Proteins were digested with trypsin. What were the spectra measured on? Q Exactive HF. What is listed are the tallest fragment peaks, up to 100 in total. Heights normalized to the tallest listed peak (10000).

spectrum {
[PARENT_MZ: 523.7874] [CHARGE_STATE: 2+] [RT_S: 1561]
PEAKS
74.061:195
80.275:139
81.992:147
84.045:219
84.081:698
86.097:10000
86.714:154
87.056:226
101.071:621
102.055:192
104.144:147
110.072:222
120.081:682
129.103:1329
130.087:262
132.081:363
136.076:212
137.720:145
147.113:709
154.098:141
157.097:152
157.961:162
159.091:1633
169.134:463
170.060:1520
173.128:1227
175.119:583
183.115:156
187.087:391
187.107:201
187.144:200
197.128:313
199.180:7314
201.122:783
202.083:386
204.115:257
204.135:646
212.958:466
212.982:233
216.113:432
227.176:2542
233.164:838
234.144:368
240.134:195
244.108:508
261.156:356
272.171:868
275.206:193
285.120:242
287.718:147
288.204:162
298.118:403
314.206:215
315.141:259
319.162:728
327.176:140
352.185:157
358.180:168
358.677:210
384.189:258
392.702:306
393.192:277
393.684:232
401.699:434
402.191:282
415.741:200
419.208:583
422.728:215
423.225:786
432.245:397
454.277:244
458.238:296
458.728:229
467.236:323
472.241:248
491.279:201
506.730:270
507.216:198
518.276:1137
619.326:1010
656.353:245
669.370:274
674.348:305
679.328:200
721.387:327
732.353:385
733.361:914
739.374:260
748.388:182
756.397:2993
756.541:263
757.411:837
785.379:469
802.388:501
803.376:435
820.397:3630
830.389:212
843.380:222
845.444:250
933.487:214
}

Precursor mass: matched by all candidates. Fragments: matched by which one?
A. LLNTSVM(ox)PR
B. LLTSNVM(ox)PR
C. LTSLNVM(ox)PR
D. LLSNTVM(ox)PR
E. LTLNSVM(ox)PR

D (LLSNTVM(ox)PR). b and y ions that find a matching peak: 8 for A, 8 for B, 6 for C, 10 for D and 6 for E.

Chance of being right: 0.99
Fragment matches:
immonium T: 74.061
immonium L/I: 86.097
immonium N: 87.056
internal LS-CO: 173.128
y1: 175.119
internal LS-H2O: 183.115
a2: 199.180
internal LS: 201.122
internal SN: 202.083
b2: 227.176
y2: 272.171
b3: 314.206
y6-H2O(2+): 358.180
y6-NH3(2+): 358.677
y7-H2O(2+): 401.699
y7-NH3(2+): 402.191
y3: 419.208
y4-CH4SO: 454.277
y8-H2O(2+): 458.238
y8-NH3(2+): 458.728
y4: 518.276
y5: 619.326
y6-CH4SO: 669.370
y6: 733.361
y7-CH4SO: 756.397
y7-H2O: 802.388
y7-NH3: 803.376
y7: 820.397
y8: 933.487